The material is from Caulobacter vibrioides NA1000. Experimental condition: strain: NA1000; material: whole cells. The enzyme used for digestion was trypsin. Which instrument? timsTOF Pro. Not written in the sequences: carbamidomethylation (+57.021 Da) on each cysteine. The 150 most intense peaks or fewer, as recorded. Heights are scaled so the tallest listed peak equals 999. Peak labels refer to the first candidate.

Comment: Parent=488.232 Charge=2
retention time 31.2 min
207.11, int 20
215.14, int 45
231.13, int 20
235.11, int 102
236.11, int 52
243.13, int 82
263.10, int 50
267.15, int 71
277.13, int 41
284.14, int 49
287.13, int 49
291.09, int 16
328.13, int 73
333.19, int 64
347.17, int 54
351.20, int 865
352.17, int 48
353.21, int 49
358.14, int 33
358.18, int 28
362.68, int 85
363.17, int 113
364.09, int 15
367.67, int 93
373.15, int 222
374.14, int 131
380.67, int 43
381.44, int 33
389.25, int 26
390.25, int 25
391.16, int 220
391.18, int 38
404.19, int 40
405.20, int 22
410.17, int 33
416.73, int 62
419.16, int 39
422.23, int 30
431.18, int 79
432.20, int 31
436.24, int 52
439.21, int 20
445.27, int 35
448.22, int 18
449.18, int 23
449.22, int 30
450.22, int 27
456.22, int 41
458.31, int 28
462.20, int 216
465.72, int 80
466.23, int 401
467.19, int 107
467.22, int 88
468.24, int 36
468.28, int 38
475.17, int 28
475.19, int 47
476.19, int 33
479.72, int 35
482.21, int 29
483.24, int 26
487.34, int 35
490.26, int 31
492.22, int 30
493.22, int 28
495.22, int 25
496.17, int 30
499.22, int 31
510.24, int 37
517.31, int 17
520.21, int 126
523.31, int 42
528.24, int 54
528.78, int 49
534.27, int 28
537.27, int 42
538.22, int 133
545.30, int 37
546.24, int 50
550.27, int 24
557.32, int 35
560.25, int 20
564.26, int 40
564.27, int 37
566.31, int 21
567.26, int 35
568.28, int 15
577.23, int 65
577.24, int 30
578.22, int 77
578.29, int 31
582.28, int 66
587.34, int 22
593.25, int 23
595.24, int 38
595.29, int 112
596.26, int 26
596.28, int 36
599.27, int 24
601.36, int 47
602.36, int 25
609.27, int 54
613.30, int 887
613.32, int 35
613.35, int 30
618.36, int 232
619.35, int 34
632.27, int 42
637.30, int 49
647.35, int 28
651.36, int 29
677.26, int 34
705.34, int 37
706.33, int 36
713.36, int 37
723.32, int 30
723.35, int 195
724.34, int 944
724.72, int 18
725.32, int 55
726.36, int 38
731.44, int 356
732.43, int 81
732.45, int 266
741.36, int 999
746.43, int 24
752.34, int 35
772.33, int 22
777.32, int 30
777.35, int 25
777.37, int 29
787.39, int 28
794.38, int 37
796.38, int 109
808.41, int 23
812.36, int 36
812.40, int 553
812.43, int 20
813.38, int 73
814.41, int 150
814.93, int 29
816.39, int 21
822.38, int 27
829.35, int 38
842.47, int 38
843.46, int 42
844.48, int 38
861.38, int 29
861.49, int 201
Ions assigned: 351.20 y3+; 466.23 y4+; 613.30 y5+; 741.36 y6+; 812.40 y7+; 235.11 b2+; 363.17 b3+; 510.24 b4+; 772.33 b6+; 829.35 b7+; 333.19 y3-H2O+; 448.22 y4-H2O+; 595.29 y5-H2O+; 596.28 y5-NH3+; 723.35 y6-H2O+; 724.34 y6-NH3+; 794.38 y7-H2O+; 492.22 b4-H2O+; 207.11 a2+; 479.72 parent-NH3++; 263.10 int. FD; 347.17 int. AQF; 391.16 int. QFD; 462.20 int. AQFD; 467.19 int. FDFG
Interpretation: YAQFDFGK (99%)
Formula: C47H62N10O13; Calculated mass: 974.4498 Da; Bonds covered: 7 of 7; From protein: N-acetyl-glucosamine/N-acetyl-chitin oligosaccharide outer membrane transporter nagA (nagA, A0A0H3C6W8); Protein positions: 459-466; Protein's organism: Caulobacter vibrioides